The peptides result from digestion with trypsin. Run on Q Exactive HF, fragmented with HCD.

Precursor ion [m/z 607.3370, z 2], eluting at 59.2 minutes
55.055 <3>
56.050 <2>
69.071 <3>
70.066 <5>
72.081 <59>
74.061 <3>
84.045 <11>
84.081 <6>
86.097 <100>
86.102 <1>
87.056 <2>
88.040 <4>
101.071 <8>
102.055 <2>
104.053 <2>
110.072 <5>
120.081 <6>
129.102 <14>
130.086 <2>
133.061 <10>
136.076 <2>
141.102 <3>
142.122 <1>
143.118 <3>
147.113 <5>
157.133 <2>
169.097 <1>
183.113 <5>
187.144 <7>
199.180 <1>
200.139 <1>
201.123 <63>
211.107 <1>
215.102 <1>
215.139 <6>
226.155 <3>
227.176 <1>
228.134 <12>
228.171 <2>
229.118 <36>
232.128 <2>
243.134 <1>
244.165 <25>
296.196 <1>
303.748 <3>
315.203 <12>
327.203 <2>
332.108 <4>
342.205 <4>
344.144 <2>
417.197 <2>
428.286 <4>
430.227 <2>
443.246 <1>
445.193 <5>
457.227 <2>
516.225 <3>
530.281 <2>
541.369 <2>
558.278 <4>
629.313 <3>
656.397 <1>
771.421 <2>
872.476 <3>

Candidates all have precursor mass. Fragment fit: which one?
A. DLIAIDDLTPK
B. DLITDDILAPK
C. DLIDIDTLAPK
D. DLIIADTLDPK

Select B (DLITDDILAPK). Ion matches (b and y): 5 for A, 12 for B, 8 for C and 5 for D.

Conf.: confident, 99%
What each peak is: {"70.066": "imm(P)", "74.061": "imm(T)", "84.081": "imm(K-NH3)", "86.097": "imm(L/I)", "88.040": "a1", "129.102": "y1-H2O", "130.086": "y1-NH3", "141.102": "int(AP-CO)", "147.113": "y1", "169.097": "int(AP)", "187.144": "int(IT-CO)", "199.180": "int(LI-CO)", "201.123": "a2", "211.107": "b2-H2O", "215.139": "int(IT)", "226.155": "y2-H2O", "227.176": "int(LI)", "229.118": "b2", "244.165": "y2", "315.203": "y3", "332.108": "int(TDD)", "342.205": "b3", "344.144": "int(DDI)", "428.286": "y4", "443.246": "b4", "445.193": "int(ITDD)", "457.227": "int(DDIL)", "530.281": "a5", "541.369": "y5", "558.278": "b5", "656.397": "y6", "771.421": "y7", "872.476": "y8"}